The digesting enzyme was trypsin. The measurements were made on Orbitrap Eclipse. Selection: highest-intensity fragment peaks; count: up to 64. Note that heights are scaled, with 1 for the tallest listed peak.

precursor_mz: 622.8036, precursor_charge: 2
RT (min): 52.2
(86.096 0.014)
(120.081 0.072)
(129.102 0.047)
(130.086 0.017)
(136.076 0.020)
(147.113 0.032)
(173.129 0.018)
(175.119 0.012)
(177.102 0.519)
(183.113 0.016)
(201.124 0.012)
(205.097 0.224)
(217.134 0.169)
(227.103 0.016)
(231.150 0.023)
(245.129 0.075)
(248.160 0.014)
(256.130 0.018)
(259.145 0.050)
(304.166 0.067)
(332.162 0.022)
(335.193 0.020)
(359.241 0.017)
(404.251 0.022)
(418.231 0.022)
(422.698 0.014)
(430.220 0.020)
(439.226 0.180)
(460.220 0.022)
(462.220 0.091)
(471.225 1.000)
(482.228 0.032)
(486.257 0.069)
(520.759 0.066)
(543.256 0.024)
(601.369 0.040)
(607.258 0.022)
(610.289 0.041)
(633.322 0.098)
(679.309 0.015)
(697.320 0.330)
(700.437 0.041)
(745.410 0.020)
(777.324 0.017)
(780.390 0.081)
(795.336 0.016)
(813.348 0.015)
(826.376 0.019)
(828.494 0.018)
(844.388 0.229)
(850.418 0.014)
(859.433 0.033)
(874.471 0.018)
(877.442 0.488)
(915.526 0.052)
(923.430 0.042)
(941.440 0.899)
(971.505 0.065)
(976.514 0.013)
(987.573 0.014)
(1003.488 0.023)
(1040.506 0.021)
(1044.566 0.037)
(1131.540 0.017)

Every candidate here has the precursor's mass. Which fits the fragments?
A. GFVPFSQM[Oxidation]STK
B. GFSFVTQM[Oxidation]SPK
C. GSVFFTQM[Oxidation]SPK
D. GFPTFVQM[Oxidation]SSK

GFVPFSQM[Oxidation]STK, option A. b and y ions with a match: 14 for A, 4 for B, 1 for C and 4 for D.

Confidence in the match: confident, 99%
Ions assigned:
120.081,immonium F
129.102,y1-H2O
130.086,y1-NH3
147.113,y1
177.102,a2
205.097,b2
217.134,int. PF-CO
245.129,int. PF
248.160,y2
304.166,b3
332.162,int. PFS
335.193,y3
418.231,y4-CH4SO
422.698,y7(2+)
439.226,y8-CH4SO(2+)
460.220,int. PFSQ
462.220,y8-H2O(2+)
471.225,y8(2+)
482.228,y4
520.759,y9(2+)
607.258,int. PFSQM[Oxidation]
610.289,y5
633.322,y6-CH4SO
679.309,y6-H2O
697.320,y6
780.390,y7-CH4SO
826.376,y7-H2O
844.388,y7
877.442,y8-CH4SO
923.430,y8-H2O
941.440,y8
976.514,y9-CH4SO
1040.506,y9